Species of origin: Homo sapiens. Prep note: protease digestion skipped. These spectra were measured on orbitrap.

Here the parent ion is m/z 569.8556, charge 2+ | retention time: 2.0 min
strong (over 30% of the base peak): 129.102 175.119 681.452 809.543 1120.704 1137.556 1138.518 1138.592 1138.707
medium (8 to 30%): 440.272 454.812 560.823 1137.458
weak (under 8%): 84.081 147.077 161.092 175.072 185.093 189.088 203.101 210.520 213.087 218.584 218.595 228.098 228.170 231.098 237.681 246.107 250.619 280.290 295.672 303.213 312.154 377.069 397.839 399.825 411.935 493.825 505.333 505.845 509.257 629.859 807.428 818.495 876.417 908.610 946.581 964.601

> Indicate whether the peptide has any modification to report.
No modifications to list.

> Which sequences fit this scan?
ETVKLKHKR (very high, 99%)

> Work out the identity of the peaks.
y1	175.119
y2	303.213
y3	440.272
y5	681.452
y6	809.543
y7	908.610
y7++	454.812
y8++	505.333
b2	231.098
b8	964.601
b2-H2O	213.087
b3-H2O	312.154
b7-H2O	818.495
b8-H2O	946.581
a2	203.101
p	1138.707
imm K-NH3	84.081

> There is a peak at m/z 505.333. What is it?
The signal at m/z 505.333 corresponds to y8++, namely the last 8 residues (TVKLKHKR), charge 2+.

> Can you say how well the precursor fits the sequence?
Error -1.4 ppm vs. calculated m/z 569.8564.

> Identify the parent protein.
Biorientation of chromosomes in cell division protein 1-like 1 (BOD1L1, Q8NFC6), residues 1453 to 1461.